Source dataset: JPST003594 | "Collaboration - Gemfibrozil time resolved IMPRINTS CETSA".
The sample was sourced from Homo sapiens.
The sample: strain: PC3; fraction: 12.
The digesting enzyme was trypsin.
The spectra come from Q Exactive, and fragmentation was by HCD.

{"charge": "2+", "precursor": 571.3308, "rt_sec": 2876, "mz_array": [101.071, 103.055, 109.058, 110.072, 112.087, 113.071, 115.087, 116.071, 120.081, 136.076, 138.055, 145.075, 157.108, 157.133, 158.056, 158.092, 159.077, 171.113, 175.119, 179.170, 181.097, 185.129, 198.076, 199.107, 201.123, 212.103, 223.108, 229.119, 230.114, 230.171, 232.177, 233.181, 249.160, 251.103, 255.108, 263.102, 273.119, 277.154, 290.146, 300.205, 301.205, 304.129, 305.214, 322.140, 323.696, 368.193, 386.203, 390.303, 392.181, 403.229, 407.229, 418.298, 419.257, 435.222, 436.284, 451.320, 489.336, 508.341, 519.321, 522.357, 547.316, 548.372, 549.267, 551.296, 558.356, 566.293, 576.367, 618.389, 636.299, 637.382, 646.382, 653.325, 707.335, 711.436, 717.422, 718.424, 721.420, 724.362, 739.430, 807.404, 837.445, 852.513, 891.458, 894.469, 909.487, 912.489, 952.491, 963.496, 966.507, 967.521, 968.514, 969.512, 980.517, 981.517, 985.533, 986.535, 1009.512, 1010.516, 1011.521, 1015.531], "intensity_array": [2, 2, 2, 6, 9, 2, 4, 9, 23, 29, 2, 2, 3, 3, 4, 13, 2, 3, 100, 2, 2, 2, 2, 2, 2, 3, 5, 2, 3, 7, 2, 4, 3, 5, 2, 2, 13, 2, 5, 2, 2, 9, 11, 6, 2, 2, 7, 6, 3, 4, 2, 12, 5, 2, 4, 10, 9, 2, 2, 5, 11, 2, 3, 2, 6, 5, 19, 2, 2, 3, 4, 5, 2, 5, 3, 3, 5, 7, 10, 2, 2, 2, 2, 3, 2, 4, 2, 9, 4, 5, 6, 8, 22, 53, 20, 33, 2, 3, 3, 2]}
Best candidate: (+304.21)-LASYLDR
Estimated confidence: very strong
Next best: none
PTMs: a TMTpro tag on the N-terminus
Chemical formula: C45[13C]7H85N11[15N]2O15
Calculated mass: 1140.6464 Da
Mass error: +0.6 ppm
Intensity explained: 46%
Bonds covered: 6 of 6
Protein's organism: Homo sapiens
Residues the ladder does not order: none
Marked peaks: imm R-NH3 at 112.087, imm Y at 136.076, y1-H2O at 157.108, y1-NH3 at 158.092, y1 at 175.119, y2-NH3 at 273.119, y2 at 290.146, int ASY-H2O at 304.129, tag ion at 305.214, int ASY at 322.140, y3-NH3 at 386.203, a1 at 390.303, int YLD at 392.181, y3 at 403.229, b1 at 418.298, int ASYL at 435.222, b2 at 489.336, a3 at 548.372, y4-NH3 at 549.267, b3-H2O at 558.356, y4 at 566.293, b3 at 576.367, y5-NH3 at 636.299, y5 at 653.325, y6-NH3 at 707.335, a4 at 711.436, b4-H2O at 721.420, y6 at 724.362, b4 at 739.430, b5 at 852.513